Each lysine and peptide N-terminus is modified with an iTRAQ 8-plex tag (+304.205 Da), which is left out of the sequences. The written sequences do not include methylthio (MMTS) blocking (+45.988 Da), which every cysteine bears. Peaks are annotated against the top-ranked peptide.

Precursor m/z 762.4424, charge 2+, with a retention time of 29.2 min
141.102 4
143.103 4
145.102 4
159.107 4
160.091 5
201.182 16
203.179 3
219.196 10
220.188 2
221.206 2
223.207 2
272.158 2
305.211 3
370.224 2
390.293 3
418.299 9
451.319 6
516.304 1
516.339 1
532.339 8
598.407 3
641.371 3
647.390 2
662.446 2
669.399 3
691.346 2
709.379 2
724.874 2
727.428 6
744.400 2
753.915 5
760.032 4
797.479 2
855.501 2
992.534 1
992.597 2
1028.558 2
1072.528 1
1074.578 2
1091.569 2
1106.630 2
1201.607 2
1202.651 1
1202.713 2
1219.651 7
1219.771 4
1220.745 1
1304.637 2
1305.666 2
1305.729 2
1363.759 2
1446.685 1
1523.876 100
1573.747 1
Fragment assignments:
cleaved tag: 305.211
b1: 418.299
y1: 451.319
b2: 532.339
b3: 669.399
y3: 727.428
y5: 992.534
prec: 1523.876
Peptide: LNHQEFK
Probability correct: 0.90
Mods: only the fixed ones
Formula: C55[13C]14H110N18[15N]2O18
Theoretical neutral mass: 1522.8717 Da
Backbone bonds with an ion: 5 of 6
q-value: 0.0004
From protein: Spectrin alpha chain, non-erythrocytic 1 (SPTAN1, Q13813)
Position in protein: 2343-2349
Organism: Homo sapiens

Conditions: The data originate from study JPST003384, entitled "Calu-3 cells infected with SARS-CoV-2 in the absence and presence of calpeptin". The material is from Homo sapiens. Conditions of this sample: strain: Calu-3; material: cells. Proteolysis: trypsin. The instrument was TripleTOF 5600.